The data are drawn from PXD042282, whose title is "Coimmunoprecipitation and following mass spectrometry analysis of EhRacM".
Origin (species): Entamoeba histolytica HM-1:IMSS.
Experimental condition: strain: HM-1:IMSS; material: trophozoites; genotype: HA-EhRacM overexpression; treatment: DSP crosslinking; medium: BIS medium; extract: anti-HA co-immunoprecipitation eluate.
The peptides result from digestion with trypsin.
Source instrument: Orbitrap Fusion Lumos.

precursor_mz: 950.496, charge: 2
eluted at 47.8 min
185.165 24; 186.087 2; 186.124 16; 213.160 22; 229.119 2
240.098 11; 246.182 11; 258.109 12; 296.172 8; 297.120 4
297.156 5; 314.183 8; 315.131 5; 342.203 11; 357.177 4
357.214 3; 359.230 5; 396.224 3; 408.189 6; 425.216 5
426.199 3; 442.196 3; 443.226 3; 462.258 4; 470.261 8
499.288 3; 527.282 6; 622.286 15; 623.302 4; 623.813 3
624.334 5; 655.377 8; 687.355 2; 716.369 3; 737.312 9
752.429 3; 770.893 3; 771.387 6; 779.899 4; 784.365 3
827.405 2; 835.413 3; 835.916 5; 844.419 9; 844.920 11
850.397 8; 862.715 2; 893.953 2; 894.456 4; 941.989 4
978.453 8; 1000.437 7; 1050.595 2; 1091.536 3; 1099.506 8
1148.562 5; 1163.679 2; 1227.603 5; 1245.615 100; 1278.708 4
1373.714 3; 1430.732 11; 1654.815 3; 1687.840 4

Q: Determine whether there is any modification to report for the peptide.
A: Yep: carbamidomethylation on C13.

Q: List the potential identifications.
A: LVEQGKPGLQLDC(cam)SEVK
Estimated confidence: very high, 99%

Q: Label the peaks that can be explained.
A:
a2+: 185.165
internal QG: 186.087
internal GK: 186.124
b2+: 213.160
internal VE: 229.119
internal EQ-H2O: 240.098
y2+: 246.182
internal EQ: 258.109
internal EQG-H2O: 297.120
internal QGK: 314.183
internal EQG: 315.131
b3+: 342.203
internal VEQ: 357.177
y3-H2O+: 357.214
b8-H2O++: 396.224
internal EQGK: 443.226
y4+: 462.258
b4+: 470.261
a5+: 499.288
b5+: 527.282
y5+: 622.286
internal PGLQLD: 624.334
b6+: 655.377
y12++: 687.355
y6+: 737.312
b7+: 752.429
y14-H2O++: 770.893
y14-NH3++: 771.387
y14++: 779.899
y15-H2O++: 835.413
y15-H2O++ isotope: 835.916
y15++: 844.419
y15++ isotope: 844.920
y7+: 850.397
y16++: 893.953
y16++ isotope: 894.456
precursor-NH3++: 941.989
y8+: 978.453
b10+: 1050.595
y9+: 1091.536
y10+: 1148.562
b11+: 1163.679
y11-H2O+: 1227.603
y11+: 1245.615
b12+: 1278.708
y12+: 1373.714
y13+: 1430.732
b15+: 1654.815
y15+: 1687.840

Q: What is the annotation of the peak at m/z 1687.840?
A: m/z 1687.840 = y15+; the last 15 residues (EQGKPGLQLDCSEVK), charge 1+.

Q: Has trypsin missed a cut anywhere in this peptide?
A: It has none.